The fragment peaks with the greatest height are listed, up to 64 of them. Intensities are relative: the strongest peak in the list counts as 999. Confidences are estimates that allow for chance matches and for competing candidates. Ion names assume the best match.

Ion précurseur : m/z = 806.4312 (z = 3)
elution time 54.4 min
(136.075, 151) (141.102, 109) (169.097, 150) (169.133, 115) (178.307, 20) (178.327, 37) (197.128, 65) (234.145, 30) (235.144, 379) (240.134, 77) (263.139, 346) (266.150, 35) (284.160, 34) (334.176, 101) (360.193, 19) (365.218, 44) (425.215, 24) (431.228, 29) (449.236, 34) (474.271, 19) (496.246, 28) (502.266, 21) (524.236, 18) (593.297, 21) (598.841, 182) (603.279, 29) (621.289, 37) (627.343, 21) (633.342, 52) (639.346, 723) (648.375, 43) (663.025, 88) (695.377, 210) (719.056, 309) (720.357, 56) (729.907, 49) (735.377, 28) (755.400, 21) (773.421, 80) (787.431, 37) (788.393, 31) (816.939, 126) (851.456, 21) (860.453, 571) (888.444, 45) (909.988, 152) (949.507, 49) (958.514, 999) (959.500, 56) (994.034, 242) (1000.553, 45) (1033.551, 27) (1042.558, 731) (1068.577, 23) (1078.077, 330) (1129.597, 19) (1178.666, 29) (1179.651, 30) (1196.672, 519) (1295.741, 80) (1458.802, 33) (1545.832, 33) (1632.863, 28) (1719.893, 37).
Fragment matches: Imm-Y at 136.075 | int. AP-CO at 141.102 | int. AP at 169.097 | int. PV-CO at 169.133 | int. PV at 197.128 | y2 at 234.145 | a2 at 235.144 | int. APA at 240.134 | b2 at 263.139 | int. PAP at 266.150 | int. PVS at 284.160 | b3 at 334.176 | int. YVP at 360.193 | int. PAPV at 365.218 | b4 at 431.228 | y4 at 449.236 | a5 at 474.271 | b5 at 502.266 | y11^2 at 598.841 | int. PVSSSY at 621.289 | y12^2 at 648.375 | y20^3 at 695.377 | y21^3 at 719.056 | y13^2 at 729.907 | y14^2 at 773.421 | y7 at 787.431 | y15^2 at 816.939 | y16-H2O^2 at 851.456 | y16^2 at 860.453 | y17^2 at 909.988 | y18-H2O^2 at 949.507 | y18^2 at 958.514 | y19^2 at 994.034 | y9 at 1000.553 | y20-H2O^2 at 1033.551 | y20^2 at 1042.558 | y21^2 at 1078.077 | y11-H2O at 1178.666 | y11-NH3 at 1179.651 | y11 at 1196.672 | y12 at 1295.741 | y13 at 1458.802 | y14 at 1545.832 | y15 at 1632.863 | y16 at 1719.893
Proposed peptides:
1. YVAPAPVSSSYVPVGRPQISQSK: 99%
Modified residues: none
Molecular formula: C109H173N29O33
Monoisotopic mass: 2416.2751 Da
Intensity explained: 84%
Backbone bonds with an ion: 15 of 22
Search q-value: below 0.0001
Measured neutral mass: 2416.272 Da
Residues the ladder does not order: Y1-V2, P13-V14, G15-R16, P17-I19, S20-Q21, S22-K23

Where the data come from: Species in the dataset: Yarrowia lipolytica and Rhodotorula toruloides. Sample details: strain: IFO0880; material: cells; method: label-free data-dependent acquisition, Orbitrap Fusion Lumos. Proteins were proteolysed with trypsin. Precursors were fragmented using HCD.